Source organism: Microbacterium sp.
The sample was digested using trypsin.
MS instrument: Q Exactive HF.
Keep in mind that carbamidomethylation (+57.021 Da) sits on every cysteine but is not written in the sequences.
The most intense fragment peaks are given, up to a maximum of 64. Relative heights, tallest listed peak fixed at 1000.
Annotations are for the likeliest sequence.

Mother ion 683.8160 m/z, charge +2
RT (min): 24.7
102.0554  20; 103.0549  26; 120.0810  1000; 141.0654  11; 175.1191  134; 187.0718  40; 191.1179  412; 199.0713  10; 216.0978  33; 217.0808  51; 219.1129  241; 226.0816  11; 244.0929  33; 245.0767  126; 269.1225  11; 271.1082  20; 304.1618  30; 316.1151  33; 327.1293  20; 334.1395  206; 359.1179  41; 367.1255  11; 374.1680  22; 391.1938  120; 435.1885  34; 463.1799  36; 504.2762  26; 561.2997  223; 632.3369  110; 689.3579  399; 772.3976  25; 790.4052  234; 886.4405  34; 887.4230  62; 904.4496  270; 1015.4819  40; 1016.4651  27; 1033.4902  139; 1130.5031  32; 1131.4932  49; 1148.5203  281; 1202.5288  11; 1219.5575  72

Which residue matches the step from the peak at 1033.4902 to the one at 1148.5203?
The gap equals 115.0301 and corresponds to aspartate (D), which has a residue mass of 115.0269.

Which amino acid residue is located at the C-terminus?
Residue: arginine (R).

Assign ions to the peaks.
175.1191 -> y1 +R, 304.1618 -> y2 +E, 391.1938 -> y3 +S, 504.2762 -> y4 +L, 561.2997 -> y5 +G, 632.3369 -> y6 +A, 689.3579 -> y7 +G, 790.4052 -> y8 +T, 904.4496 -> y9 +N, 1033.4902 -> y10 +E, 1148.5203 -> y11 +D, 1219.5575 -> y12 +A, 219.1129 -> b2 +FA, 334.1395 -> b3 +D, 463.1799 -> b4 +E, 374.1680 -> y3-NH3, 772.3976 -> y8-H2O, 886.4405 -> y9-H2O, 887.4230 -> y9-NH3, 1015.4819 -> y10-H2O, 1016.4651 -> y10-NH3, 1130.5031 -> y11-H2O, 1131.4932 -> y11-NH3, 1202.5288 -> y12-NH3, 191.1179 -> a2, 435.1885 -> a4, 187.0718 -> int(AD), 199.0713 -> int(SE-H2O), 216.0978 -> int(NT), 217.0808 -> int(SE), 226.0816 -> int(EN-H2O), 244.0929 -> int(EN), 245.0767 -> int(DE), 316.1151 -> int(ADE), 359.1179 -> int(DEN), 102.0554 -> E immonium, 120.0810 -> F immonium

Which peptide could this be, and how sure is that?
FADENTGAGLSER [99%]

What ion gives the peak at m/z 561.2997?
That's y5 at m/z 561.2997, in other words the last 5 residues (GLSER), charge 1+.

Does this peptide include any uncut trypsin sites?
No site was missed.

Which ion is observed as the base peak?
m/z 120.0810 is identified as F immonium, representing the immonium ion of phenylalanine.